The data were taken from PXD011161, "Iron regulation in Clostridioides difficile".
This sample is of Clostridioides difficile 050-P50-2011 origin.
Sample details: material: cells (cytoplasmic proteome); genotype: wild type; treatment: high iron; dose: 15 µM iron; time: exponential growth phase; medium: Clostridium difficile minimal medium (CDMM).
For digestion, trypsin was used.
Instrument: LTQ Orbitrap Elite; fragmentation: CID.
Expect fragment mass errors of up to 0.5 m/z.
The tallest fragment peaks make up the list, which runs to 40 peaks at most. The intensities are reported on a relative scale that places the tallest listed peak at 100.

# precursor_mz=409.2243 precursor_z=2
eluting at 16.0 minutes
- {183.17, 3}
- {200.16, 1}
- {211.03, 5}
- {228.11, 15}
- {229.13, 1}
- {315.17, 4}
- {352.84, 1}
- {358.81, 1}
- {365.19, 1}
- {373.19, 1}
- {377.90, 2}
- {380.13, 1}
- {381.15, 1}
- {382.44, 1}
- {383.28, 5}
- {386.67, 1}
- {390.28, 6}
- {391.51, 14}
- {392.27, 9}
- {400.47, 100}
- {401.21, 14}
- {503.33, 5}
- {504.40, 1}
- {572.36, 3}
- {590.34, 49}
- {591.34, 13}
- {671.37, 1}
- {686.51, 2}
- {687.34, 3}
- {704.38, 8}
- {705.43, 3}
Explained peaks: 390.28: y3 +NEK; 503.33: y4 +L; 590.34: y5 +S; 704.38: y6 +N; 228.11: b2 +LN; 315.17: b3 +S; 671.37: b6 +LNE; 572.36: y5-18; 687.34: y6-17; 211.03: b2-17; 400.47: prec-18^2; 401.21: prec-17^2; 504.40: y4 13C; 591.34: y5 13C; 705.43: y6 13C
First choice: LNSLNEK (98%)
Explained intensity: 83% | Measured neutral mass: 816.434 Da | Residues the ladder does not order: N5-E6